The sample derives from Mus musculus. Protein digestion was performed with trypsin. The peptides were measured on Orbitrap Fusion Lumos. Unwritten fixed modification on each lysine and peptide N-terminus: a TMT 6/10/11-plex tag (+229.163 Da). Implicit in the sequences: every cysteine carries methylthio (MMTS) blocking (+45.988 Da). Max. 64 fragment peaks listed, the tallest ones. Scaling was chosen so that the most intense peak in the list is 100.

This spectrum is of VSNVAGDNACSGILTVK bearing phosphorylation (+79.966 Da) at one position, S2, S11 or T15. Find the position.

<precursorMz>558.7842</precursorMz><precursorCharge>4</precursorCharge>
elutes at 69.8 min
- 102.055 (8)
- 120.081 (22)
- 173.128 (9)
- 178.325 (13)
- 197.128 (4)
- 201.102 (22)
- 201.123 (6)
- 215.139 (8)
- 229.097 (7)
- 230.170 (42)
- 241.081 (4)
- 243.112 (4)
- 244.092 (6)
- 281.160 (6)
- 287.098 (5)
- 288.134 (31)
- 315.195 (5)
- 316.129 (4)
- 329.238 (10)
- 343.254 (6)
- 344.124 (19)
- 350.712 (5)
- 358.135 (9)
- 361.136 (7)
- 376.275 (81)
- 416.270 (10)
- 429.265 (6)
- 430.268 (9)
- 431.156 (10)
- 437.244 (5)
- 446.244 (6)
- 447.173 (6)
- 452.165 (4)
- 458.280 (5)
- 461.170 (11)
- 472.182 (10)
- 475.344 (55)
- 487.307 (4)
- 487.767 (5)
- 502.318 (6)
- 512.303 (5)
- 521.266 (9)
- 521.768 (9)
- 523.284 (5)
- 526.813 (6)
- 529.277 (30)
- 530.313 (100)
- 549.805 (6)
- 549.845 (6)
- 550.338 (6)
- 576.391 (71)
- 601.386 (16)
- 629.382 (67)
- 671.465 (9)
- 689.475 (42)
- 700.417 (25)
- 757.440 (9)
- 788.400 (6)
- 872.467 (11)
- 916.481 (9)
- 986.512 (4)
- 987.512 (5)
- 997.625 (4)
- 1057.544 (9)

Supporting ion data: y3 at 576.391 and y4 at 689.475. Fit: S11, not T15. With the modification on S11 there is a fit to b3 at 530.313, b4 at 629.382 and b5 at 700.417; with it on S2 there is not. Site assignment: S11 (VSNVAGDNACS(ph)GILTVK).

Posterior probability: 0.99
Marked peaks: int. TV-CO 173.128, int. LT-H2O 197.128, int. TV 201.123, int. LT 215.139, tag ion 230.170, int. AGD 244.092, int. GDN 287.098, b1 329.238, int. AGDN 358.135, y1 376.275, b2 416.270, y2 475.344, a3 502.318, b3-H2O 512.303, b3 530.313, y3 576.391, a4 601.386, b4 629.382, y4-H2O 671.465, y4 689.475, b5 700.417, b6 757.440, b7 872.467, b8 986.512, b8 isotope 987.512, b9 1057.544